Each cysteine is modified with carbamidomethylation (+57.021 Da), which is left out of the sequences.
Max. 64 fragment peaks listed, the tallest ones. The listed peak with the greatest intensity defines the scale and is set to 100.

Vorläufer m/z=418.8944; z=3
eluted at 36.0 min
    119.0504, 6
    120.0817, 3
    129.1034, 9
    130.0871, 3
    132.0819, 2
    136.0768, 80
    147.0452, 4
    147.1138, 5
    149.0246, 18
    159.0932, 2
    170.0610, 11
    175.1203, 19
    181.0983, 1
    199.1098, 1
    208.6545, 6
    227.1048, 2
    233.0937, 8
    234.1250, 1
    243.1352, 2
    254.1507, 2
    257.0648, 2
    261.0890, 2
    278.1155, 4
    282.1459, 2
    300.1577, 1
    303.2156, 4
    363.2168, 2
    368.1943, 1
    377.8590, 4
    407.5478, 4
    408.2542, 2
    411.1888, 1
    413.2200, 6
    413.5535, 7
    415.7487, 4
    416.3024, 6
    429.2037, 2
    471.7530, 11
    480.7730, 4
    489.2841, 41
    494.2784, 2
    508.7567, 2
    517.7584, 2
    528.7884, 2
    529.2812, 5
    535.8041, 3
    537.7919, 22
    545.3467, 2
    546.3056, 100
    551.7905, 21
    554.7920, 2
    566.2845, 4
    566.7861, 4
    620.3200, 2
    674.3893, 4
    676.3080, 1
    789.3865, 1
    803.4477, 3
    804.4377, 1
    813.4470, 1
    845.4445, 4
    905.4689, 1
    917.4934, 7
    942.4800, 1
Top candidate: YNFREELKR (0.99)
Modified residues: none | Chemical formula: C56H87N17O16 | Calculated mass: 1253.6517 Da | Precursor error: +7.7 ppm | Explained intensity: 65% | Backbone bonds with an ion: 8 of 8 | Protein: Dimethyladenosine transferase 1, mitochondrial (TFB1M, Q8WVM0) | Taxon: Homo sapiens | Measured neutral mass: 1253.661 Da | Order not shown by the fragments: none
Explained peaks:
m/z 175.1203: y1+
m/z 303.2156: y2+
m/z 416.3024: y3+
m/z 208.6545: y3++
m/z 545.3467: y4+
m/z 674.3893: y5+
m/z 415.7487: y6++
m/z 489.2841: y7++
m/z 546.3056: y8++
m/z 278.1155: b2+
m/z 480.7730: y7-NH3++
m/z 537.7919: y8-NH3++
m/z 261.0890: b2-NH3+
m/z 411.1888: b6-H2O++
m/z 413.2200: p-NH3+++
m/z 243.1352: internal EL
m/z 120.0817: Imm-F
m/z 136.0768: Imm-Y
m/z 413.5535: p-NH3+++ 13C

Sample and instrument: The sample derives from Homo sapiens. How were the ions fragmented? By HCD.